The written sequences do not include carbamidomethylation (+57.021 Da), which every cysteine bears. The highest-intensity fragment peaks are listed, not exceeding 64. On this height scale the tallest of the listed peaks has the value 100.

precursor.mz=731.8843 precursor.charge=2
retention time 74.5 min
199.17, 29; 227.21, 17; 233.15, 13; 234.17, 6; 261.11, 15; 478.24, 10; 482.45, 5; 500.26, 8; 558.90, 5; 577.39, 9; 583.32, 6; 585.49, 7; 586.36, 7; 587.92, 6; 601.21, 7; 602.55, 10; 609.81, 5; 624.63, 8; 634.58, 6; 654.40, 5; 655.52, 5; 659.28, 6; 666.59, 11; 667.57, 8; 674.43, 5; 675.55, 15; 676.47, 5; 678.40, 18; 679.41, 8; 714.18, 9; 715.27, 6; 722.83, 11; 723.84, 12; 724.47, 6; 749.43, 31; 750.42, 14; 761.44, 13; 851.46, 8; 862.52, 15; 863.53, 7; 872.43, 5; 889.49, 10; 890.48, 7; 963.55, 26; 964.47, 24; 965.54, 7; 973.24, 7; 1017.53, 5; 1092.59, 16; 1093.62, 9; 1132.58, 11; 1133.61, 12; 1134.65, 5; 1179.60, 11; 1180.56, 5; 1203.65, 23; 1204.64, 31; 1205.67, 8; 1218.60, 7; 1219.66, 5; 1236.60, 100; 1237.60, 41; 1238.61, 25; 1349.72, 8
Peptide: ILGSETLATVEDSK (very high, 99%)
Mods: none
Elemental formula: C62H107N15O25
Calculated monoisotopic mass: 1461.7563 Da
Precursor mass error: -1.5 ppm
Intensity explained: 55%
Bond coverage: 11 of 13
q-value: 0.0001
Order taken from the database: E11-D12, S13-K14
What each peak is: 199.17 [a2], 227.21 [b2], 234.17 [y2], 478.24 [y4], 500.26 [b5], 577.39 [y5], 583.32 [b6-H2O], 609.81 [y12-H2O^2], 666.59 [y13-H2O^2], 675.55 [y13^2], 678.40 [y6], 679.41 [y6 iso1], 722.83 [parent-H2O^2], 749.43 [y7], 750.42 [y7 iso1], 862.52 [y8], 863.53 [y8 iso1], 963.55 [y9], 1092.59 [y10], 1093.62 [y10 iso1], 1179.60 [y11], 1180.56 [y11 iso1], 1218.60 [y12-H2O], 1236.60 [y12], 1237.60 [y12 iso1], 1349.72 [y13]

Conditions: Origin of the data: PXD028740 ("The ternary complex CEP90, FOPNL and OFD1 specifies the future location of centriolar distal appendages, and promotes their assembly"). The sample was taken from Homo sapiens. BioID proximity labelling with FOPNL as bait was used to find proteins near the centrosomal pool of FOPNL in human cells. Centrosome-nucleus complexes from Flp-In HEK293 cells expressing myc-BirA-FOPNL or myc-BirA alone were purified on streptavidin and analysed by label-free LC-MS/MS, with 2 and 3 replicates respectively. Sample conditions: strain: HEK293 Flp-In T-REx; material: centrosome-nucleus complexes; extract: streptavidin pull-down (BioID). The sample was digested using trypsin. MS instrument: Orbitrap Fusion | fragmentation: CID. Low-resolution MS/MS; allow 0.5 m/z on fragment masses.